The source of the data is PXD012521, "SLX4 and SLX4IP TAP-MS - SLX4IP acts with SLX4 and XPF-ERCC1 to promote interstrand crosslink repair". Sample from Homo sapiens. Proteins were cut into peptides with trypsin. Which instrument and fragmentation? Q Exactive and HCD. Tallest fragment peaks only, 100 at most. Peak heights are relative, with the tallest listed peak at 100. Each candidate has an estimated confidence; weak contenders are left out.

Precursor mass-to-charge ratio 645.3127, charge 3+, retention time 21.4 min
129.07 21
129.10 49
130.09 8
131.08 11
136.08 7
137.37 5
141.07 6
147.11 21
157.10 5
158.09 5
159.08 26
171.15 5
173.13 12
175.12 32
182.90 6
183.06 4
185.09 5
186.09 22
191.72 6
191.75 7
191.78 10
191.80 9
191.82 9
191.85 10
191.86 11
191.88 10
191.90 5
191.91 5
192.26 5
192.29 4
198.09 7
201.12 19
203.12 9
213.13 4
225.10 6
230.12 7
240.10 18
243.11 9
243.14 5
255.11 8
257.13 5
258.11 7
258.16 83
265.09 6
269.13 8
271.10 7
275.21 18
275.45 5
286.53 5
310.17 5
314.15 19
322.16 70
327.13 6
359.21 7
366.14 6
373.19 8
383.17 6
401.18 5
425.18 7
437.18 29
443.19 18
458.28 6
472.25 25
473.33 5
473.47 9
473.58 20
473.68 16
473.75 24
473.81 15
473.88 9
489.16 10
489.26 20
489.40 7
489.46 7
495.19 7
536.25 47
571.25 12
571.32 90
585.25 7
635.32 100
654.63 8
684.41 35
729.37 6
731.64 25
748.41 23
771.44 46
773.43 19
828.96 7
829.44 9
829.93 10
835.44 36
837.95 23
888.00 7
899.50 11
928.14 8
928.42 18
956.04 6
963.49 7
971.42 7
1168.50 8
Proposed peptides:
* AGGQEQNGTQQSIVVDM[Oxidation]R, 0.99
Monoisotopic mass: 1932.8960 Da
Error: +10.5 ppm
Explained intensity: 51%
Backbone bonds with an ion: 13 of 17
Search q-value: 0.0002
Explained peaks: 175.12 = y1 +R, 322.16 = y2 +M[Oxidation], 437.18 = y3 +D, 536.25 = y4 +V, 635.32 = y5 +V, 748.41 = y6 +I, 835.44 = y7 +S, 963.49 = y8 +Q, 129.07 = b2 +AG, 186.09 = b3 +G, 314.15 = b4 +Q, 443.19 = b5 +E, 571.25 = b6 +Q, 971.42 = b10, 258.16 = y2-CH4SO, 373.19 = y3-CH4SO, 472.25 = y4-CH4SO, 571.32 = y5-CH4SO, 684.41 = y6-CH4SO, 771.44 = y7-CH4SO, 899.50 = y8-CH4SO, 425.18 = b5-H2O, 1168.50 = b12-H2O, 158.09 = a3, 243.11 = internal GGQ, 401.18 = internal QNGT